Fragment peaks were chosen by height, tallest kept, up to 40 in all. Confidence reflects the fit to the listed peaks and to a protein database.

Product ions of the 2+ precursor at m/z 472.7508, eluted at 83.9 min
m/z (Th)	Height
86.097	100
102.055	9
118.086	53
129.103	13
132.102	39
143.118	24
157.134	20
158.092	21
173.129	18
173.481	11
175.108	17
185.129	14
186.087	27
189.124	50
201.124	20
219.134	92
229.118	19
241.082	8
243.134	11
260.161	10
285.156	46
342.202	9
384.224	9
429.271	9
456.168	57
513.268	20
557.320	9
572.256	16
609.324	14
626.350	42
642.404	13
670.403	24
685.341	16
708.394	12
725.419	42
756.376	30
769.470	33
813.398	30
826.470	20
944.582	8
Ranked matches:
1) ALEEELAGL (prob. 99%)
Matched intensity: 32%; Bonds covered: 5 of 8; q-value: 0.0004; Organism: Homo sapiens; Measured neutral mass: 943.487 Da; Order taken from the database: A1-L2
Fragment assignments: 86.097 = immonium L/I; 189.124 = y2+; 132.102 = y1+; 813.398 = b8+; 756.376 = b7+; 157.134 = a2+; 572.256 = b5+; 685.341 = b6+; 185.129 = b2+; 260.161 = y3+; 102.055 = immonium E

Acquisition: This one is from Homo sapiens. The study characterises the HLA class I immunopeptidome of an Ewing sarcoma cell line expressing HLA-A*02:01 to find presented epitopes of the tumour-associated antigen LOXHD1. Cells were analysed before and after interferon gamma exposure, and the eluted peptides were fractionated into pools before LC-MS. Sample conditions: run type: fraction series; strain: SK-N-MC expressing HLA-A*02:01; material: cells; health: Ewing sarcoma; treatment: untreated; extract: HLA class I peptides (bb7.2 immunoprecipitation); fraction: 4. The peptides were not produced by a protease digestion step. MS instrument: Orbitrap Fusion.